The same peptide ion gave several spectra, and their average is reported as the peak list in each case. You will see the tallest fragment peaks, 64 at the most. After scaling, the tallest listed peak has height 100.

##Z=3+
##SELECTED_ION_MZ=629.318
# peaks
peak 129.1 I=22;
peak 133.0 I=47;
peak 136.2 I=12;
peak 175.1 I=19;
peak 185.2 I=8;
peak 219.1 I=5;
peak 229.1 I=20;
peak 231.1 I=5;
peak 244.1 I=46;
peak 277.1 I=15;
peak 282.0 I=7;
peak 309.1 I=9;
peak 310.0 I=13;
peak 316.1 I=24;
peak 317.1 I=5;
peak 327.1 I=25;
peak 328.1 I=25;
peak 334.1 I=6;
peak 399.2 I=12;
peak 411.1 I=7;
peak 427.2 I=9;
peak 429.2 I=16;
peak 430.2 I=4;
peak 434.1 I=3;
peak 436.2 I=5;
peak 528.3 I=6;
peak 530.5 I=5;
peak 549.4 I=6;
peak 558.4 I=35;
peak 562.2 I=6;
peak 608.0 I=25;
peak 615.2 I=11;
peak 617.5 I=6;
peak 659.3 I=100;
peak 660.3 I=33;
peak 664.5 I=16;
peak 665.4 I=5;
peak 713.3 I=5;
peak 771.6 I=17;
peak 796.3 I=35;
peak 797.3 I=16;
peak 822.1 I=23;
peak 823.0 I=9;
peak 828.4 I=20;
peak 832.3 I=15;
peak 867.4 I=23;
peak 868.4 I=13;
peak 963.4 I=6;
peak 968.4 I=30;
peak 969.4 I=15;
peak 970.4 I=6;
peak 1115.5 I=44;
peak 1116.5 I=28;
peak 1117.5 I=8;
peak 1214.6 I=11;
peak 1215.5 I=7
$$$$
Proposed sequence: NQ(deam)TVDLVFTAHPTQSAR
Confidence: 0.75
Lower-ranked matches: N(deam)QTVDLVFTAHPTQSAR [0.25]
The doubt is over which residue is modified.
Taxon: Zea mays
Ion assignments, taking the likeliest candidate: y1 at 175.1 | y2-NH3 at 229.1 | y4++ at 231.1 | b2 at 244.1 | y3-NH3 at 316.1 | b3-H2O at 327.1 | b3-NH3 at 328.1 | b4-NH3 at 427.2 | y8++ at 434.1 | y10-H2O++ at 549.4 | y10++ at 558.4 | y5 at 562.2 | y11++ at 608.0 | y6 at 659.3 | y6 isotope at 660.3 | y12++ at 664.5 | y14++ at 771.6 | y7 at 796.3 | y7 isotope at 797.3 | y15++ at 822.1 | y8 at 867.4 | y8 isotope at 868.4 | y9 at 968.4 | y9 isotope at 969.4 | y10 at 1115.5 | y10 isotope at 1116.5 | y11 at 1214.6 | y11 isotope at 1215.5

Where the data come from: The sample derives from Zea mays. Method used for fragmentation: HCD. Fragments were measured at unit resolution, so match them within 0.5 m/z.